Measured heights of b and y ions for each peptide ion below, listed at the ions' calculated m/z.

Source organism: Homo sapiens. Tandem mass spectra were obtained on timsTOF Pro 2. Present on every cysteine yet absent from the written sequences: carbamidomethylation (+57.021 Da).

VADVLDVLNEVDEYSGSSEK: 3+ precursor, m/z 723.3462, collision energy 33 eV
594.273 999 (y6)
757.336 850 (y7)
712.388 722 (b7)
498.292 717 (b5)
886.379 676 (y8)
825.472 651 (b8)
613.319 630 (b6)
450.219 512 (y4)
1001.406 481 (y9)
939.515 466 (b9)
507.241 420 (y5)
1100.474 405 (y10)
385.208 394 (b4)
1068.557 261 (b10)
1343.560 179 (y12)

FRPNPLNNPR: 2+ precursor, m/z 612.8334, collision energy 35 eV
613.342 999 (y5)
921.490 333 (y8)
710.394 196 (y6)
272.172 124 (y2)
515.273 110 (b4)
304.177 107 (b2)
839.452 85 (b7)
953.495 72 (b8)
612.325 41 (b5)
824.437 9 (y7)

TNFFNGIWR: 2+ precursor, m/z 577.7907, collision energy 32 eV
645.347 999 (y5)
361.198 858 (y2)
216.098 809 (b2)
531.304 668 (y4)
792.415 668 (y6)
939.484 634 (y7)

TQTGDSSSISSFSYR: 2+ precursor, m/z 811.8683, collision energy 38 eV
230.114 999 (b2)
746.347 990 (y6)
331.161 803 (b3)
338.182 799 (y2)
572.283 780 (y4)
503.210 716 (b5)
590.242 698 (b6)
1235.554 524 (y11)
659.315 465 (y5)
1120.527 452 (y10)
1198.522 429 (b12)
1292.575 392 (y12)
946.463 292 (y8)
1033.495 265 (y9)
859.431 119 (y7)
1393.623 46 (y13)

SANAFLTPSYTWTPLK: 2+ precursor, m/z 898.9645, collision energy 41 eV
1092.572 999 (y9)
491.225 963 (b5)
1306.704 854 (y11)
1193.620 803 (y10)
644.377 782 (y5)
604.309 709 (b6)
1453.773 709 (y12)
705.357 688 (b7)
357.250 644 (y3)
344.156 376 (b4)
745.424 181 (y6)

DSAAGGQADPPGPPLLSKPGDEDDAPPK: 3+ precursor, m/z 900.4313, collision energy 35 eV
1021.508 999 (y20^2)
345.140 819 (b4)
658.279 683 (b8)
963.994 668 (y19^2)
964.971 642 (b21^2)
459.183 618 (b6)
773.306 467 (b9)
1168.548 422 (y11)
402.162 171 (b5)

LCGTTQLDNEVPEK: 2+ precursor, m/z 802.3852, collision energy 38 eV
331.143 999 (b3)
373.208 785 (y3)
276.155 543 (y2)
274.122 496 (b2)
601.319 438 (y5)
432.191 423 (b4)
1071.532 423 (y9)
472.277 420 (y4)
774.381 402 (b7)
1172.579 395 (y10)
943.473 391 (y8)
889.408 366 (b8)
661.297 358 (b6)
1231.562 326 (b11)
715.362 315 (y6)
1330.649 221 (y12)
1132.494 214 (b10)
830.389 163 (y7)